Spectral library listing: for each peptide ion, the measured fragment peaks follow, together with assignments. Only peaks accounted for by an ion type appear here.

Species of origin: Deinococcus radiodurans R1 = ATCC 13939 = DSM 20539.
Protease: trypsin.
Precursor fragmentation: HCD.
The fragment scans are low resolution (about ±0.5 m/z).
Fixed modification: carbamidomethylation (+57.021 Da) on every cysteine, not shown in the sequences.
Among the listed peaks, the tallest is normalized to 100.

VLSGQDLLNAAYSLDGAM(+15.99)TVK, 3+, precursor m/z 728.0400
185.27	93	a2+
300.28	42	b3+
494.27	52	y4+
600.47	53	b6+
622.48	63	y6+
713.47	75	b7+
737.53	100	y7+
826.64	90	b8+
850.62	71	y8+
937.59	76	y9+
940.61	59	b9+
Estimated confidence: very strong

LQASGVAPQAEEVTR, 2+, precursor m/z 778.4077
175.11	40	y1+
242.19	47	b2+
375.30	34	y3+
528.37	21	a6+
832.59	24	y7+
929.63	76	y8+
930.55	33	y8+ 13C
1000.72	100	y9+
1001.65	29	y9+ 13C
1099.43	44	y10+
1156.82	27	y11+
1314.92	31	y13+
Estimated confidence: very strong

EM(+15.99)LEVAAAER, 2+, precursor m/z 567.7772
158.14	4	y1-NH3+
175.16	13	y1+
259.15	74	b2-H2O+ or y5++
277.21	30	b2+
304.17	5	y2+
372.29	53	b3-H2O+
375.27	16	y3+
390.31	9	b3+
446.30	31	y4+
501.24	25	b4-H2O+
517.34	89	y5+
518.24	13	y5+ 13C
590.35	3	a5+
600.35	7	b5-H2O+
616.41	100	y6+
617.29	20	y6+ 13C
727.46	10	y7-H2O+
745.54	72	y7+
746.54	12	y7+ 13C
858.62	85	y8+
859.61	18	y8+ 13C
Estimated confidence: very strong

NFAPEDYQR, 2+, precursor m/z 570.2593
120.12	11	imm F
175.20	30	y1+
234.22	42	a2+
245.23	15	b2-NH3+
262.20	37	b2+
315.21	8	b3-H2O+
333.19	27	b3+
466.39	12	y3+
581.29	15	y4+
710.43	12	y5+
711.44	5	y5+ 13C
807.50	100	y6+
808.48	16	y6+ 13C
878.54	45	y7+
879.48	7	y7+ 13C
Estimated confidence: very strong

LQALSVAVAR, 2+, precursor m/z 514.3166
175.26	10	y1+
225.20	12	b2-NH3+
242.25	35	b2+
246.36	6	y2+
285.36	7	a3+
296.15	5	b3-NH3+
313.30	23	b3+
345.39	9	y3+
416.29	15	y4+
485.44	5	a5+
496.34	23	b5-NH3+
602.38	30	y6+
715.62	28	y7+
786.65	100	y8+
787.53	12	y8+ 13C
897.63	9	y9-NH3+
Estimated confidence: very strong

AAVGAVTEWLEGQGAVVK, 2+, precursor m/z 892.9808
242.24	54	b3+
299.21	100	b4+
345.28	54	y3+
370.23	87	b5+
601.56	75	y6+
658.30	65	y7+
787.50	75	y8+
900.67	86	y9+
1086.81	48	y10+
1215.96	47	y11+
1316.86	95	y12+
1317.87	62	y12+ 13C
1415.94	92	y13+
1416.95	63	y13+ 13C
Estimated confidence: very strong